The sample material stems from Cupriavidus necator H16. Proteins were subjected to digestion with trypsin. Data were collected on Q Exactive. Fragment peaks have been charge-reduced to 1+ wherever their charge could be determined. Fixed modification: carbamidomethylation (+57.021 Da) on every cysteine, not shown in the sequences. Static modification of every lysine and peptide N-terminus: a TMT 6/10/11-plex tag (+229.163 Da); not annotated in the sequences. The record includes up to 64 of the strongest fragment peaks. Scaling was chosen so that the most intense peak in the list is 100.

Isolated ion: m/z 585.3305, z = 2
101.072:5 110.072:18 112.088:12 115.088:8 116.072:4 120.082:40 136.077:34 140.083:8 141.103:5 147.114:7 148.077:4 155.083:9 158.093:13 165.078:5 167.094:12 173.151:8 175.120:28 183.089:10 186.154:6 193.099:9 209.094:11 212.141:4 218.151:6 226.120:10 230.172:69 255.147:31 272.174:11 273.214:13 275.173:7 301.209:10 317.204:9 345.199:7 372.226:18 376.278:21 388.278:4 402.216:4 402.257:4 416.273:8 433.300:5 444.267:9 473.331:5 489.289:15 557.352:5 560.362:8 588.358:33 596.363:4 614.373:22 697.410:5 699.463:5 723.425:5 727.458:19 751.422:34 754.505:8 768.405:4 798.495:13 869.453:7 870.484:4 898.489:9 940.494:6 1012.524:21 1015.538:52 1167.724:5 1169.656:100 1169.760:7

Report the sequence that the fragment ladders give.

The precursor at m/z 585.3305, charge 2+, has a neutral mass of 1168.646 Da.

y series (read from the C-terminus; start 19.018, water plus a proton):
y1 175.120: +156.102 = R
y2 272.174: +97.054 = P
y 768.405: +496.231 = an unassigned stretch
y 869.453: +101.048 = T
From the end of the y ladder to the whole peptide (MH+): 300.20 = A with the terminal +229.16

b series (read from the N-terminus; start 1.007, a proton):
b1 301.209: +300.202 = A with the terminal +229.16
b2 402.257: +101.048 = T
b3 489.289: +87.032 = S
b4 588.358: +99.069 = V
b5 751.422: +163.064 = Y
b6 898.489: +147.067 = F
What remains between the final b ion and the whole peptide (MH+, less water)? 253.15 = a gap, perhaps P + R

The peptide in the match is ATSVYFPR, at 1168.644 Da by calculation.

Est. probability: 99%
Ion assignments: immonium R-NH3 = 112.09, immonium F = 120.08, immonium Y = 136.08, y1-NH3 = 158.09, y1 = 175.12, tag ion = 230.17, y2-NH3 = 255.15, y2 = 272.17, a1 = 273.21, b1 = 301.21, y3-NH3 = 402.22, b2 = 402.26, b3 = 489.29, a4 = 560.36, b4 = 588.36, a5 = 723.43, b5 = 751.42, y6 = 768.41, y7 = 869.45, b6 = 898.49, parent = 1169.66